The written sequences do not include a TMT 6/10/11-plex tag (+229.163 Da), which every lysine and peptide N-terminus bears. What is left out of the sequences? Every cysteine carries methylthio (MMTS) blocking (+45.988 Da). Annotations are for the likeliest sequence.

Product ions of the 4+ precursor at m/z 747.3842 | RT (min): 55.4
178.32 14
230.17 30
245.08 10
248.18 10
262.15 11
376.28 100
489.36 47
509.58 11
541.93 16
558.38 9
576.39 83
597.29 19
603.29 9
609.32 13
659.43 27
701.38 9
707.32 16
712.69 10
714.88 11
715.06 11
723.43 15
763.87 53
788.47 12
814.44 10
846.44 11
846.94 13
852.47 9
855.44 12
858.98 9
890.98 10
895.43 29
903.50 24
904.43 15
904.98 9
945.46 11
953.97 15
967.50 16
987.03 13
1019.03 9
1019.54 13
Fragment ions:
230.17 intact tag
245.08 internal DE
376.28 y1
489.36 y2
509.58 b10+++
541.93 b11+++
558.38 y3-H2O
576.39 y3
603.29 b13+++
609.32 internal PPSVLD
659.43 y4-CH4SO
707.32 b9++
714.88 b10-H3PO4++
723.43 y4
763.87 b10++
788.47 y5-CH4SO
852.47 y5
855.44 b13-H3PO4++
895.43 b13-H2O++
903.50 y6-CH4SO
904.43 b13++
904.98 b14-H3PO4++
945.46 b14-NH3++
953.97 b14++
967.50 y6
1019.03 b16-H3PO4++
1019.54 b16-H3PO4++ isotope
Proposed sequence: RM(+15.99)S(+79.97)LEGREELPPSVLDEM(+15.99)SLK (prob. 99%)
Modified residues: oxidation on M2, phosphorylation on S3 and oxidation on M18
Formula: C118[13C]8H215N30[15N]2O44PS2
Bonds covered: 11 of 20
From protein: Caspase-8 (Casp8, O89110)
Residues: 186-206
Taxon: Mus musculus
Order not fixed by the main ion series: R1-E9, P12-S13

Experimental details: The analysed material came from Mus musculus. Digested with trypsin. The measurements were made on Orbitrap Fusion Lumos.